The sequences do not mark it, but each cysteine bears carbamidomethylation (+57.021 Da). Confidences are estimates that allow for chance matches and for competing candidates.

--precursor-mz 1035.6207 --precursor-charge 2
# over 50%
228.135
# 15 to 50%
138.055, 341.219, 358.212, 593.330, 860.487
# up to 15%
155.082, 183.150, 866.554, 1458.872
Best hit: LNLVATPLFLKPGIPYSVK (confidence 0.90)
Modifications: none
Formula: C101H164N22O24
Calculated monoisotopic mass: 2069.2289 Da
Precursor mass error: -1.0 ppm
Matched intensity: 85%
Bond coverage: 5 of 18
Protein: Complement C5 (C5, A0A9L0RMF3)
Position in protein: 354-372
Fragment matches: {"155.08": "int(PG)", "228.14": "b2", "341.22": "b3", "358.21": "int(PLF)", "593.33": "y5", "860.49": "y8", "1458.87": "y13"}

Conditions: The sample analysed here came from Equus caballus. Sample details: material: synovial fluid; health: healthy; collection: post mortem, abattoir; extract: ProteoMiner low-abundance protein enrichment, on-bead tryptic digest. Digestion protease: trypsin. Spectra from Q Exactive.